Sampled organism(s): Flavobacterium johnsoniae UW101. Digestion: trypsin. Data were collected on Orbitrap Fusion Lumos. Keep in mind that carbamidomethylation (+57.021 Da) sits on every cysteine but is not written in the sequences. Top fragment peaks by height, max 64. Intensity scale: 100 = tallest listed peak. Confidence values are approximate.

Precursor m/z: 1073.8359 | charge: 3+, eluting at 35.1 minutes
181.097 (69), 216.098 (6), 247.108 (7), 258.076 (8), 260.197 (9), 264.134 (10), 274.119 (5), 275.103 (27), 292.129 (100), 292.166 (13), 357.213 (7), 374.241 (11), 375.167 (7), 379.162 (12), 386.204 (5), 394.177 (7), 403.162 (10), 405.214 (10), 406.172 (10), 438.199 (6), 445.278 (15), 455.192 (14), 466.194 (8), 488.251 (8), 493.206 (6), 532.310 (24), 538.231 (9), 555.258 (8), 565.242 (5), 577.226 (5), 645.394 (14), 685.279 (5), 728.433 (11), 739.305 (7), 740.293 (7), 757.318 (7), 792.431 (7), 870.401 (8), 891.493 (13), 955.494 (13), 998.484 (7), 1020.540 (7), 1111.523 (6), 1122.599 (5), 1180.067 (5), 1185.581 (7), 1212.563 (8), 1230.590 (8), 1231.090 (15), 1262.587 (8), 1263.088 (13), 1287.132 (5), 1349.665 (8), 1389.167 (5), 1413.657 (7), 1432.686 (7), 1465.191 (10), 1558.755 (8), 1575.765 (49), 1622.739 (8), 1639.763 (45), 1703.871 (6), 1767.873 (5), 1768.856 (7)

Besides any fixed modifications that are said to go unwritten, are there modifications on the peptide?
Yes. Modification entry: oxidation on M21.

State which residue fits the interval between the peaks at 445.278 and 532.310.
Gap: 87.032 | Match: serine (S) | Residue mass: 87.032

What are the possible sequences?
YQSGFITSNYQYKPENNTEYM(+15.99)LSANIK 99%

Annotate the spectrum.
216.10 = internal QS | 260.20 = y2 | 264.13 = a2 | 274.12 = b2-H2O | 275.10 = b2-NH3 | 292.13 = b2 | 292.17 = internal YK | 357.21 = y3-NH3 | 374.24 = y3 | 379.16 = b3 | 386.20 = internal LSAN | 405.21 = internal SGFI | 406.17 = internal NYQ | 445.28 = y4 | 455.19 = internal YQY | 466.19 = internal TSNY | 493.21 = internal SNYQ | 532.31 = y5 | 565.24 = b5-H2O | 645.39 = y6 | 685.28 = internal PENNTE | 728.43 = y7-CH4SO | 792.43 = y7 | 891.49 = y8-CH4SO | 955.49 = y8 | 1020.54 = y9-CH4SO | 1111.52 = y18 2+ | 1185.58 = y10 | 1230.59 = y21-CH4SO 2+ | 1231.09 = y21-CH4SO 2+ M+1 | 1262.59 = y21 2+ | 1263.09 = y21 2+ M+1 | 1349.67 = y12-CH4SO | 1413.66 = y12 | 1575.77 = y14-CH4SO | 1622.74 = y14-NH3 | 1639.76 = y14 | 1703.87 = y15-CH4SO | 1767.87 = y15

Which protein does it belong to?
Candidate beta-glycosidase Glycoside hydrolase family 16 (Fjoh_3867, A5FD36), residues 107 to 133.